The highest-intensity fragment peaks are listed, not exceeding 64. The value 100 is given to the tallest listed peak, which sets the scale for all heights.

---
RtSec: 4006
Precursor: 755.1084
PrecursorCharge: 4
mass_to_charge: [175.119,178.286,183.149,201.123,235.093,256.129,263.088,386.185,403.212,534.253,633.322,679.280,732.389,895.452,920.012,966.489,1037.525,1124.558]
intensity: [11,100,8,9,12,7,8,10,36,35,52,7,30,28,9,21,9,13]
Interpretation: MMLTDSVSSVQIEDAASQSAAYVVMPMR
Match probability: 90%
PTMs: none
Elemental formula: C126H209N33O44S4
Theoretical neutral mass: 3016.4014 Da
Species: Escherichia coli
Peaks accounted for: y1 at 175.119, a2 at 235.093, b2 at 263.088, y3-NH3 at 386.185, y3 at 403.212, y4 at 534.253, y5 at 633.322, b6 at 679.280, y6 at 732.389, y7 at 895.452, y8 at 966.489, y9 at 1037.525, y10 at 1124.558

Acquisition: The biological material was derived from Escherichia coli. Experimental condition: run type: fraction series; strain: K12; material: affinity pull-down eluate from cell lysate; genotype: SPA-tagged nusG; treatment: anti-FLAG pull-down, bait NusG; extract: sulfo-SDA crosslinked tryptic peptides, peptide size exclusion fraction; fraction: SEC fraction 06. The proteins were cleaved with trypsin. The spectra were recorded on Orbitrap Fusion Lumos.